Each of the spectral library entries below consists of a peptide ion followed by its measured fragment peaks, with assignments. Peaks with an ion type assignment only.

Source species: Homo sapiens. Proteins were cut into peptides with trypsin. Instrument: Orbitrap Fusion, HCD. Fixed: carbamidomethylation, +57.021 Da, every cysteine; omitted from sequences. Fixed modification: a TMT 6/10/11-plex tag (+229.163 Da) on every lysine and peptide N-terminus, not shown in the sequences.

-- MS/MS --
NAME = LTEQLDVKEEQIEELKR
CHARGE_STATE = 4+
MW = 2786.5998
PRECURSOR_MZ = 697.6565
m/z 175.119 (50) <y1>
m/z 230.169 (99) <whole tag>
m/z 315.259 (19) <a1>
m/z 323.233 (21) <y3^2+>
m/z 343.253 (32) <b1>
m/z 387.754 (37) <y4^2+>
m/z 444.303 (16) <b2>
m/z 515.352 (9) <y2-NH3>
m/z 572.848 (16) <y7^2+>
m/z 573.346 (36) <b3>
m/z 620.370 (100) <y11^3+>
m/z 637.368 (15) <y8^2+>
m/z 658.711 (9) <y12^3+>
m/z 693.149 (10) <p-H2O^4+>
m/z 701.399 (36) <b4>
m/z 701.889 (13) <y9^2+>
m/z 702.391 (15) <y9^2+ isotope>
m/z 757.468 (11) <y4-NH3>
m/z 757.946 (14) <b9^2+>
m/z 782.111 (9) <y15^3+>
m/z 814.486 (11) <b5>
m/z 815.793 (32) <y16^3+>
m/z 822.465 (18) <b10^2+>
m/z 871.828 (30) <b16^3+>
m/z 886.501 (35) <b11^2+>
m/z 903.546 (7) <y5>
m/z 929.512 (76) <b6>
m/z 930.054 (12) <y11^2+>
m/z 1007.559 (11) <b13^2+>
m/z 1016.637 (10) <y6>
m/z 1028.582 (11) <b7>
m/z 1072.077 (9) <b14^2+>
m/z 1172.657 (7) <y15^2+>
Est. probability: 0.99

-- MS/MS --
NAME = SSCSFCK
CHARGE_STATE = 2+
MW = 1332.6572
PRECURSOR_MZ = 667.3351
m/z 230.169 (100) <whole tag>
m/z 289.208 (7) <a1>
m/z 317.201 (12) <b1>
m/z 376.278 (30) <y1>
m/z 404.235 (10) <b2>
m/z 536.304 (18) <y2>
m/z 564.266 (8) <b3>
m/z 651.298 (12) <b4>
m/z 658.328 (5) <p-H2O^2+>
m/z 683.376 (9) <y3>
m/z 798.372 (9) <b5>
m/z 958.392 (5) <b6>
m/z 1017.471 (12) <y6>
Est. probability: 0.99